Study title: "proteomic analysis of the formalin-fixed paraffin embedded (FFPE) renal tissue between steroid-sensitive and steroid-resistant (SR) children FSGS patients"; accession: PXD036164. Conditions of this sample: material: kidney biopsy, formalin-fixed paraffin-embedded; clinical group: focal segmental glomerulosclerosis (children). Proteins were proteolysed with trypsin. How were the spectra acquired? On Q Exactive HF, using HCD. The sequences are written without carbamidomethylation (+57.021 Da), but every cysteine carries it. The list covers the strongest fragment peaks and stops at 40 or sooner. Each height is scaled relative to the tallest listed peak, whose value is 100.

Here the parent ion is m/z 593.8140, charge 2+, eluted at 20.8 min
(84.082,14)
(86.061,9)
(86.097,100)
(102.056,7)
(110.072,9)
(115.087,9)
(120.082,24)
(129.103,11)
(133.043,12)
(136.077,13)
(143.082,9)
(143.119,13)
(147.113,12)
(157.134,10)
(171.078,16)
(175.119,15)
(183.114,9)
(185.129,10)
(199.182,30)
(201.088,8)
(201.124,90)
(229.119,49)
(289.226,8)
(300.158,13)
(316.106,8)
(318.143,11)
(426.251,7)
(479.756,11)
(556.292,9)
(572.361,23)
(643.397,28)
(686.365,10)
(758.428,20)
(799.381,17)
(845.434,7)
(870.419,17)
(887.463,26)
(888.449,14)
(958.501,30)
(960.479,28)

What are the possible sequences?
DLAEDAPWK[Methyl]K (very likely)

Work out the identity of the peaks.
y1+ +K: 147.113
y2+ +K[Methyl]: 289.226
y4+ +PW: 572.361
y5+ +A: 643.397
y6+ +D: 758.428
y7+ +E: 887.463
y8+ +A: 958.501
y8++: 479.756
b2+ +DL: 229.119
b3+ +A: 300.158
y1-H2O+: 129.103
a2+: 201.124
int(LA-CO): 157.134
int(LA): 185.129
int(AE): 201.088
int(PWK[Methyl]): 426.251
Imm-K-NH3: 84.082
Imm-L/I: 86.097
Imm-E: 102.056

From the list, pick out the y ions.
y1, y2, y4, y5, y6, y7 and y8.